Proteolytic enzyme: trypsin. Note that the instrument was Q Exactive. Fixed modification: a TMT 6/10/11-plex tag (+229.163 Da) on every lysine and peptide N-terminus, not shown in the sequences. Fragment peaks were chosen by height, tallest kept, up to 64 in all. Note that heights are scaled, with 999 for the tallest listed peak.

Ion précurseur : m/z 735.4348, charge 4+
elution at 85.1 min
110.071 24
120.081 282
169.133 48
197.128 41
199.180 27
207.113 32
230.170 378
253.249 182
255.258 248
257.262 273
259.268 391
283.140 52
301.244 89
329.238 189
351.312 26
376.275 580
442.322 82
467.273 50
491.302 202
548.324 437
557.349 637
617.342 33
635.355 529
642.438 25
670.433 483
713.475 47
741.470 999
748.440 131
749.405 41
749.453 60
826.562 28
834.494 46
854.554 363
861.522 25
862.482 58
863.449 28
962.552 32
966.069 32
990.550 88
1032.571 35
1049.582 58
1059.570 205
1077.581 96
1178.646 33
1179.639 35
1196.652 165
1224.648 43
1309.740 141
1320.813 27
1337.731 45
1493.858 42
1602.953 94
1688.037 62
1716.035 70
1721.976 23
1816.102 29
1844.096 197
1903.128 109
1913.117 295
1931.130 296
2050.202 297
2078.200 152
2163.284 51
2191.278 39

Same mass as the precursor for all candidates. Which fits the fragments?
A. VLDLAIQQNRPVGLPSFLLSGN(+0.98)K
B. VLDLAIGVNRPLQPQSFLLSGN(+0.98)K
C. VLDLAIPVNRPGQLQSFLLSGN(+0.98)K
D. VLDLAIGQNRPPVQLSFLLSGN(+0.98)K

C, peptide VLDLAIPVNRPGQLQSFLLSGN(+0.98)K. Matching b and y ions: 17 for A, 18 for B, 20 for C and 18 for D.

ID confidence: almost certain, 99%
Annotation: 120.081 is imm F, 169.133 is internal-PV-CO, 197.128 is internal-PV, 230.170 is cleaved tag, 283.140 is internal-PGQ, 301.244 is a1+, 329.238 is b1+, 376.275 is y1+, 442.322 is b2+, 467.273 is internal-PVNR, 491.302 is y2+, 548.324 is y3+, 557.349 is b3+, 617.342 is y4-H2O+, 635.355 is y4+, 642.438 is a4+, 670.433 is b4+, 713.475 is a5+, 741.470 is b5+, 748.440 is y5+, 826.562 is a6+, 854.554 is b6+, 861.522 is y6+, 966.069 is b16++, 1320.813 is b10+, 1602.953 is b13+, 1688.037 is a14+, 1716.035 is b14+, 1816.102 is a15+, 1844.096 is b15+, 1903.128 is a16+, 1913.117 is b16-H2O+, 1931.130 is b16+, 2050.202 is a17+, 2078.200 is b17+, 2163.284 is a18+, 2191.278 is b18+